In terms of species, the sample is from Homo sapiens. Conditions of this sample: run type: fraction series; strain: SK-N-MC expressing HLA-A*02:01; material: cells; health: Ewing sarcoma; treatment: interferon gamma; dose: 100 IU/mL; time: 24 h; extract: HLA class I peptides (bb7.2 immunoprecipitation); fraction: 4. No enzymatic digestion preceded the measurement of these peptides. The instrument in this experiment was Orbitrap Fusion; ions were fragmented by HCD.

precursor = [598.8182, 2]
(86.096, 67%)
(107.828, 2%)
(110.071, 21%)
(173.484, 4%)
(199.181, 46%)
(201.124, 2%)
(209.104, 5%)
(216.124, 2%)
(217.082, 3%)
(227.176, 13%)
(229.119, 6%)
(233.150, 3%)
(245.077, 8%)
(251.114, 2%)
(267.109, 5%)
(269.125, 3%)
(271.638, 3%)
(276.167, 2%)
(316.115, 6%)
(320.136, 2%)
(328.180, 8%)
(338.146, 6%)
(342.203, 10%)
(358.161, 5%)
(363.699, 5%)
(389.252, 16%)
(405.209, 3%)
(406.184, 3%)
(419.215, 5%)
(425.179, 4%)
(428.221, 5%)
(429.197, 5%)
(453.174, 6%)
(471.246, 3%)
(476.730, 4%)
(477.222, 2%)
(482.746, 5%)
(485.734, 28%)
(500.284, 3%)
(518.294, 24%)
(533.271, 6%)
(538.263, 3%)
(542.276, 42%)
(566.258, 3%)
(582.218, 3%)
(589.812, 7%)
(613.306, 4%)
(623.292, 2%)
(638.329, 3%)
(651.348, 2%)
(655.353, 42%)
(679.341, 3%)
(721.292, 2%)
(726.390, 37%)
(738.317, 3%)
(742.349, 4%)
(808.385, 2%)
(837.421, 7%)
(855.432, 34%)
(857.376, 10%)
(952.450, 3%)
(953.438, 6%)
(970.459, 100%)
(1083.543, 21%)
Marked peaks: 970.46 y_8 | 86.10 Imm-L/I | 199.18 a_2 | 655.35 y_5 | 726.39 y_6 | 855.43 y_7 | 485.73 y_8^2 | 518.29 y_4 | 110.07 Imm-H | 1083.54 y_9 | 389.25 y_3 | 227.18 b_2 | 342.20 b_3 | 328.18 y_5^2 | 245.08 int DE | 589.81 precursor-H2O^2 | 837.42 y_7-H2O | 229.12 int LD | 533.27 b_9^2 | 338.15 int EAH | 453.17 int DEAH | 953.44 y_8-NH3 | 316.12 int DEA | 419.22 y_7-H2O^2 | 209.10 int AH | 428.22 y_7^2 | 267.11 int HE | 363.70 y_6^2 | 482.75 b_8^2 | 429.20 int LDEA | 358.16 int LDE | 476.73 y_8-H2O^2 | 952.45 y_8-H2O | 217.08 int DE-CO | 500.28 y_4-H2O | 679.34 b_6 | 638.33 y_5-NH3 | 471.25 b_4 | 233.15 y_2 | 201.12 int LD-CO | 651.35 a_6 | 808.39 b_7 | 477.22 y_8-NH3^2 | 320.14 int EAH-H2O
Best hit: ILDEAHERTL (60%); ILDEAHERTI (40%)
Measured neutral mass: 1195.622 Da